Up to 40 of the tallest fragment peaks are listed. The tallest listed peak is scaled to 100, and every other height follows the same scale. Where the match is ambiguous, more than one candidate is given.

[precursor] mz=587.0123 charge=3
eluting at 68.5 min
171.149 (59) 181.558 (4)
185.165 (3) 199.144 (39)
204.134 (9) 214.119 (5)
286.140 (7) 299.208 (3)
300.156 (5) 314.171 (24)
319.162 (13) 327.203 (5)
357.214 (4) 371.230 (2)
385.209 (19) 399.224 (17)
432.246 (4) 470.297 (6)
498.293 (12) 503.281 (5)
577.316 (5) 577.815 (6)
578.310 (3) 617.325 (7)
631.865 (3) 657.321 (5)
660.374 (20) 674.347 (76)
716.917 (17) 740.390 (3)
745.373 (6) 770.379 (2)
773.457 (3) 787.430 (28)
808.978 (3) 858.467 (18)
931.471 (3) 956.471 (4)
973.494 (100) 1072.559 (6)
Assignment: AAAILGGVDQIHIKPGAK
How sure: 0.90
Next best: -
Mods: none
Elemental formula: C79H135N23O22
Precursor mass error: -0.1 ppm
Share of listed intensity explained: 10%
Cleavages seen: 5 of 17
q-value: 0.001
Source protein: rRNA 2'-O-methyltransferase fibrillarin (Fbl, P35550)
Order not shown by the fragments: G7-K18
Peak identities: 214.12 is b3 | 299.21 is a4 | 327.20 is b4 | 631.87 is y12^2+ | 660.37 is y13^2+ | 716.92 is y14^2+ | 773.46 is y15^2+ | 808.98 is y16^2+

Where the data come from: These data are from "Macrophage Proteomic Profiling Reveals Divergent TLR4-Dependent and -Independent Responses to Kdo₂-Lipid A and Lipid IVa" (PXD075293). In terms of species, the sample is from Mus musculus. Immortalized mouse bone-marrow-derived macrophages were stimulated with hexa-acylated Kdo2-lipid A or tetra-acylated lipid IVa extracellularly, by transfection, or by Pam3CSK4 priming followed by transfection (non-canonical inflammasome stimulation), and profiled by label-free proteomics. These runs are a pilot comparing acyloxyacyl hydrolase (AOAH) knockout and wild-type macrophages under double stimulation with Kdo2-lipid A. Sample details: strain: immortalized bone-marrow-derived macrophages (iBMDM); material: cells; genotype: wild type; treatment: Pam3CSK4 priming then transfected Kdo2-lipid A (double stimulation); time: 6 h priming then 24 h transfection. Proteins were proteolysed with trypsin. Which instrument and fragmentation? LTQ Orbitrap Elite and HCD.